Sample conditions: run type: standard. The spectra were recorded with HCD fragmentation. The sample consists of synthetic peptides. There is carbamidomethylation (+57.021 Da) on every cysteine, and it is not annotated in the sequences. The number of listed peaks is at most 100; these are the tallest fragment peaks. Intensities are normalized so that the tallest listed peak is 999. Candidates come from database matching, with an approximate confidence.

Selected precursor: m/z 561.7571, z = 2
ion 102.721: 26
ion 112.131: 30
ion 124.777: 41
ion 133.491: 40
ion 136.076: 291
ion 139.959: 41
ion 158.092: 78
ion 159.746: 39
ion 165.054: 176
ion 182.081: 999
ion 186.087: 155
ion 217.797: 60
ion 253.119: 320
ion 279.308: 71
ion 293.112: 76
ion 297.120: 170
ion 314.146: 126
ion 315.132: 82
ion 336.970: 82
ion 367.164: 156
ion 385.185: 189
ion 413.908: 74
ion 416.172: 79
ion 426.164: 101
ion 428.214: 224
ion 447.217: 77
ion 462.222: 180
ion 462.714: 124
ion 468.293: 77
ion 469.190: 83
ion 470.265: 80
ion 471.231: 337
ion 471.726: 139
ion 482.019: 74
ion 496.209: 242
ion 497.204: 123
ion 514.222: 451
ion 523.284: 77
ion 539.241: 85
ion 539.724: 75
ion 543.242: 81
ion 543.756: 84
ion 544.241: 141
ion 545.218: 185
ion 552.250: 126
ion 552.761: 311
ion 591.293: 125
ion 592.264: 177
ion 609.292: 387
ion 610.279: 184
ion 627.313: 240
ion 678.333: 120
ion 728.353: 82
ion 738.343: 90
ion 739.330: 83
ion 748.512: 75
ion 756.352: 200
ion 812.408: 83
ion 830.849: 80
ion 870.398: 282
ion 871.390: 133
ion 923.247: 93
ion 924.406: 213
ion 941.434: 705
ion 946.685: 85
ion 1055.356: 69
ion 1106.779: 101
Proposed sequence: ANQAELENAY
Probability correct: 99%
PTMs: none
Molecular formula: C47H71N13O19
Mass error: +0.6 ppm
Share of listed intensity explained: 62%
Peak assignments:
y1	182.081
b9	941.434
b5	514.222
y5	609.292
y2	253.119
parent-H2O^2	552.761
imm(Y)	136.076
b8	870.398
y4	496.209
b6	627.313
int LENA	428.214
b9-NH3	924.406
b7	756.352
b4	385.185
b6-NH3	610.279
y5-NH3	592.264
b3-NH3	297.120
y3	367.164
b2	186.087
b3	314.146
b5-NH3	497.204
y6	738.343
b7-NH3	739.330
int ENA	315.132
a2	158.092